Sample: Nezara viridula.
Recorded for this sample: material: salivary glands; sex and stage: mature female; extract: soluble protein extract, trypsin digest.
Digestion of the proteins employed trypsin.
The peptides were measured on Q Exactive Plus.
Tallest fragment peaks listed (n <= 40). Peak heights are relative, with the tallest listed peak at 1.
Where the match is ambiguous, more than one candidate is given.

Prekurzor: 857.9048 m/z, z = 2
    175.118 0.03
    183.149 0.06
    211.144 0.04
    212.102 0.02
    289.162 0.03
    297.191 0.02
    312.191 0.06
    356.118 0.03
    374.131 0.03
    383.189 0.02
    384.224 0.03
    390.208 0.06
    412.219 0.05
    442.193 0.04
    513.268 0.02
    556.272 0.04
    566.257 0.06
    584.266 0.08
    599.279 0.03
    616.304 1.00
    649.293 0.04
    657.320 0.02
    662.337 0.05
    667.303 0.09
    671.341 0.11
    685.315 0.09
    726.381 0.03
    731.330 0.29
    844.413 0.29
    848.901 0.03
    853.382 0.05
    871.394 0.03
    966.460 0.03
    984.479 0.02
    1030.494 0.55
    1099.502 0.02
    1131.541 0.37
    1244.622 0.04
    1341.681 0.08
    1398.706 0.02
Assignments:
* 175.118 = y(1)
* 289.162 = y(2)
* 390.208 = y(3)
* 616.304 = y(5)
* 731.330 = y(6)
* 844.413 = y(7)
* 1030.494 = y(8)
* 1131.541 = y(9)
* 1244.622 = y(10)
* 1341.681 = y(11)
* 671.341 = y(11)^2+
* 1398.706 = y(12)
* 374.131 = b(5)
* 584.266 = b(7)
* 685.315 = b(8)
* 871.394 = b(9)
* 984.479 = b(10)
* 1099.502 = b(11)
* 599.279 = y(5)-NH3
* 662.337 = y(11)-H2O^2+
* 356.118 = b(5)-H2O
* 566.257 = b(7)-H2O
* 667.303 = b(8)-H2O
* 853.382 = b(9)-H2O
* 966.460 = b(10)-H2O
* 556.272 = a(7)
* 657.320 = a(8)
* 848.901 = precursor-H2O^2+
* 183.149 = internal-PL-CO
* 211.144 = internal-PL
* 212.102 = internal-GGP
* 312.191 = internal-PLT
* 442.193 = internal-PETN
* 726.381 = internal-PLTWLD
Putative peptide: GDSGGPLTWLDPETNR
Match probability: 99%
Modified residues: none
Precursor mass error: -0.5 ppm
Share of listed intensity explained: 95%
Bond coverage: 11 of 15
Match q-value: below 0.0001
Protein match: limulus clotting factor C (NEZAVI_LOCUS14981, A0A9P0MWT7)
Species: Nezara viridula
Measured neutral mass: 1713.795 Da